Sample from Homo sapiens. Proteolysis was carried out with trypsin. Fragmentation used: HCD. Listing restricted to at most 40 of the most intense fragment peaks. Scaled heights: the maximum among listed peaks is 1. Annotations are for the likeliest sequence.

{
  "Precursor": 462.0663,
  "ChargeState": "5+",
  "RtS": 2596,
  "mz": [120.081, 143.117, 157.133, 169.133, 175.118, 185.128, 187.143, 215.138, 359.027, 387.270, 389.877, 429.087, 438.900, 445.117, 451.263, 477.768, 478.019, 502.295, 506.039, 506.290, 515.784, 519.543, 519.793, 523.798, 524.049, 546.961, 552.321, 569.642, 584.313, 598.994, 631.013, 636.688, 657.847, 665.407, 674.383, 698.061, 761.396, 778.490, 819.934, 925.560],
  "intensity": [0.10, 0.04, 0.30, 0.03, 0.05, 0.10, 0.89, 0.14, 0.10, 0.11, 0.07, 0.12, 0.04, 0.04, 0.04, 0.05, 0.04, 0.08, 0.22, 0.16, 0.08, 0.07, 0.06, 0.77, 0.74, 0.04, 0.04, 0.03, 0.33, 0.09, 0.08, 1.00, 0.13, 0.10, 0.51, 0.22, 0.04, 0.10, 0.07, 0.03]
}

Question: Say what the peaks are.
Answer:
- 175.12: y1
- 387.27: y3
- 502.30: y4
- 451.26: y7++
- 515.78: y8++
- 584.31: y9++
- 389.88: y9+++
- 657.85: y10++
- 438.90: y10+++
- 819.93: y13++
- 546.96: y13+++
- 598.99: y14+++
- 636.69: y15+++
- 674.38: y16+++
- 698.06: y17+++
- 215.14: b2
- 187.14: a2
- 157.13: internal LA-CO
- 185.13: internal LA
- 120.08: imm F

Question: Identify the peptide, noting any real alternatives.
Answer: TLALLRPNLFHERKDDVLR (near certain, 99%)